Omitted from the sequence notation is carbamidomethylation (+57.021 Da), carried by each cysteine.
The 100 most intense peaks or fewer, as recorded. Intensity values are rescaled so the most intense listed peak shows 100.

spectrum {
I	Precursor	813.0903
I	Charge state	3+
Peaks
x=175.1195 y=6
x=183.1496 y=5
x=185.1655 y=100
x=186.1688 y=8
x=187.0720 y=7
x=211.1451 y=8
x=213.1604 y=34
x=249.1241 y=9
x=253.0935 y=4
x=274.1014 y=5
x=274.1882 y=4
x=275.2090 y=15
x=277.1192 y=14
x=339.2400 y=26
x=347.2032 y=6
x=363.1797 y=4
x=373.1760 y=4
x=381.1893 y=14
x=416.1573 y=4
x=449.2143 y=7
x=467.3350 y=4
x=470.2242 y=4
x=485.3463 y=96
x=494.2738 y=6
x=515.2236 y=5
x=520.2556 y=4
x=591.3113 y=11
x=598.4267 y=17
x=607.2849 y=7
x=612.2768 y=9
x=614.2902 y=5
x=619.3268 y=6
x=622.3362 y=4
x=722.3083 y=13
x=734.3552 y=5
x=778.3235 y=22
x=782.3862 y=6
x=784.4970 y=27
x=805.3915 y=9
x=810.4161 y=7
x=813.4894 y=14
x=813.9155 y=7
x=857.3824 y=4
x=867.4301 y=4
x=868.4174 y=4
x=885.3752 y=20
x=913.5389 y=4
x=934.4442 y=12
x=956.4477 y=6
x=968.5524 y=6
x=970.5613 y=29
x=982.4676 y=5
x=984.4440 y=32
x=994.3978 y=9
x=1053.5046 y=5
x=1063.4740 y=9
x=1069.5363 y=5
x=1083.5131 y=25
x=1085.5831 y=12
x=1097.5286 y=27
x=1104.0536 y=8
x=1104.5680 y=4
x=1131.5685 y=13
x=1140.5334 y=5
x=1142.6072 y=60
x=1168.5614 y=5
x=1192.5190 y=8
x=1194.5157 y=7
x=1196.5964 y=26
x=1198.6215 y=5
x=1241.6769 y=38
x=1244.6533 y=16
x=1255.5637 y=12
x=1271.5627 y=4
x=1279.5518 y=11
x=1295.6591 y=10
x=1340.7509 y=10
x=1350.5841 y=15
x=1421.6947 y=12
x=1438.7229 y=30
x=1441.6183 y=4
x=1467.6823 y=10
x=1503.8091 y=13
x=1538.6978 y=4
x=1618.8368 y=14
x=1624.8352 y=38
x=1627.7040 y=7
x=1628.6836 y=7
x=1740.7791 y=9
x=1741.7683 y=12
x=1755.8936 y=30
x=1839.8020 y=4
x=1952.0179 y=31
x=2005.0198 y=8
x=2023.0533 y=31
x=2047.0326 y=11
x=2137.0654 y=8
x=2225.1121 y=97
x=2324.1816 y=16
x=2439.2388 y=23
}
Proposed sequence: IVSDAPVHDYVVGDGEGEIPLKK, 0.99
PTMs: none
Chemical formula: C109H173N27O36
Theoretical neutral mass: 2436.2537 Da
Error: -1.9 ppm
Share of listed intensity explained: 58%
Bond coverage: 18 of 22
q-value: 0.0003
Labelled peaks: 275.2090 y_2; 485.3463 y_4; 598.4267 y_5; 784.4970 y_7; 913.5389 y_8; 970.5613 y_9; 1085.5831 y_10; 1142.6072 y_11; 1241.6769 y_12; 1340.7509 y_13; 1503.8091 y_14; 1618.8368 y_15; 1755.8936 y_16; 1952.0179 y_18; 2023.0533 y_19; 1069.5363 y_20^2; 2225.1121 y_21; 2324.1816 y_22; 213.1604 b_2; 1097.5286 b_10; 1196.5964 b_11; 1295.6591 b_12; 734.3552 b_14^2; 467.3350 y_4-H2O; 1104.0536 y_21-H2O^2; 185.1655 a_2; 183.1496 int. IP-CO; 187.0720 int. DA; 211.1451 int. IP; 253.0935 int. HD; 274.1014 int. SDA; 339.2400 int. PLK; 416.1573 int. HDY; 449.2143 int. PVHD; 515.2236 int. VHDY; 612.2768 int. PVHDY; 186.1688 a_2 13C

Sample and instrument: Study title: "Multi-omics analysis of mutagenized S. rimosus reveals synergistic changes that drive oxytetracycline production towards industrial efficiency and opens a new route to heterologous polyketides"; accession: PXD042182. The sample is from Streptomyces rimosus subsp. rimosus. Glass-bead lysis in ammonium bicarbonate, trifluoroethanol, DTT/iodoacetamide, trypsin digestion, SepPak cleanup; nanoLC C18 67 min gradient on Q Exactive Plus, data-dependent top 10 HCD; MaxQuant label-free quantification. Experimental condition: material: cells. The enzyme used for digestion was trypsin. Note that fragments of known charge are reported as if singly charged.